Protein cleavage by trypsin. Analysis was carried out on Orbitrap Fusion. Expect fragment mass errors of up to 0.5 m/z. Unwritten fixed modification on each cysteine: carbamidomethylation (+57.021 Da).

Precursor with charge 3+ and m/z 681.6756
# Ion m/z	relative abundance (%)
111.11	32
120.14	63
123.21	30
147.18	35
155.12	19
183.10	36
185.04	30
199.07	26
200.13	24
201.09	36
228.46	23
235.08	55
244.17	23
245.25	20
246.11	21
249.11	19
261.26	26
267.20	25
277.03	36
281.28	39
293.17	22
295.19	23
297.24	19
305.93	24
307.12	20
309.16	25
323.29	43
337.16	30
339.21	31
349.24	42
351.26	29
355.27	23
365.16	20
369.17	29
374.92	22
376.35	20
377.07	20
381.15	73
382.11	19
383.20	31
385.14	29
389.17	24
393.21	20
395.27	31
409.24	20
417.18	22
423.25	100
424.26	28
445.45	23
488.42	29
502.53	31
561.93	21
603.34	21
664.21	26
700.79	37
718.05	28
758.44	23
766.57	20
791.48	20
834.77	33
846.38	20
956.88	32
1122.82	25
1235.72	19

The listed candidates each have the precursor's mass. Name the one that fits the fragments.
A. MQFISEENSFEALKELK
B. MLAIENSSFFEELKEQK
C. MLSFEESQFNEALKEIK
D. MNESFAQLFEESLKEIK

The answer is D. Compare the matched b and y ions: 4 for A, 5 for B, 6 for C and 13 for D.

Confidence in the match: 0.99
Peak annotations: 120.14 imm F, 147.18 y1, 246.11 b2, 374.92 y9+++ or b3, 389.17 y3, 488.42 y8++, 561.93 y9++, 664.21 b11++, 718.05 y12++, 791.48 y13++, 834.77 y14++, 846.38 y7, 956.88 y16++, 1235.72 y10